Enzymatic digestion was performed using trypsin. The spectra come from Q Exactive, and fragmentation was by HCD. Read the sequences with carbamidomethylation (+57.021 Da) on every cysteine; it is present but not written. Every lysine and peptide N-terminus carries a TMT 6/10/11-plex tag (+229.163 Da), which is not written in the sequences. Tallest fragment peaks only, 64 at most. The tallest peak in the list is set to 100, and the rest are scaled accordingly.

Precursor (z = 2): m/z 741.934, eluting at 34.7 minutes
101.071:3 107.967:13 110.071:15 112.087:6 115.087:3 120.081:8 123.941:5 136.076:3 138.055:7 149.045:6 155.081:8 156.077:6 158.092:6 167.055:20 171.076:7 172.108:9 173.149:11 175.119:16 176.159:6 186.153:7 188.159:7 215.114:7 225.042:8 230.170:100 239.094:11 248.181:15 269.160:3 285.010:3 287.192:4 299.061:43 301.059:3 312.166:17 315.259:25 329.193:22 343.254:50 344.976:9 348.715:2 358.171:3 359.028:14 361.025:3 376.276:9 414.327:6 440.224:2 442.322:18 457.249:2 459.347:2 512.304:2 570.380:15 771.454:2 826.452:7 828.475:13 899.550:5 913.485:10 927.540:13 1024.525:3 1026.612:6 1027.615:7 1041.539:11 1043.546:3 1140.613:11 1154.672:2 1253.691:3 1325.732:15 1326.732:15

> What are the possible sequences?
* LVQSGGGVVQPGR [very high, 99%]

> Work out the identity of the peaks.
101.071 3 imm(Q)
107.967 13 ?
110.071 15 ?
112.087 6 imm(R-NH3)
115.087 3 ?
120.081 8 ?
123.941 5 ?
136.076 3 ?
138.055 7 ?
149.045 6 ?
155.081 8 ?
156.077 6 ?
158.092 6 y1-NH3
167.055 20 ?
171.076 7 ?
172.108 9 ?
173.149 11 ?
175.119 16 y1
176.159 6 ?
186.153 7 ?
188.159 7 ?
215.114 7 y2-NH3
225.042 8 ?
230.170 100 cleaved tag
239.094 11 ?
248.181 15 ?
269.160 3 ?
285.010 3 ?
287.192 4 ?
299.061 43 ?
301.059 3 ?
312.166 17 y3-NH3
315.259 25 a1
329.193 22 y3
343.254 50 b1
344.976 9 ?
348.715 2 ?
358.171 3 ?
359.028 14 ?
361.025 3 ?
376.276 9 ?
414.327 6 a2
440.224 2 y4-NH3
442.322 18 b2
457.249 2 y4
459.347 2 ?
512.304 2 ?
570.380 15 b3
771.454 2 b6
826.452 7 y9
828.475 13 b7
899.550 5 a8
913.485 10 y10
927.540 13 b8
1024.525 3 y11-NH3
1026.612 6 b9
1027.615 7 b9+i
1041.539 11 y11
1043.546 3 ?
1140.613 11 y12
1154.672 2 b10
1253.691 3 ?
1325.732 15 ?
1326.732 15 ?

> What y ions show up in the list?
y1, y3, y4, y9, y10, y11 and y12.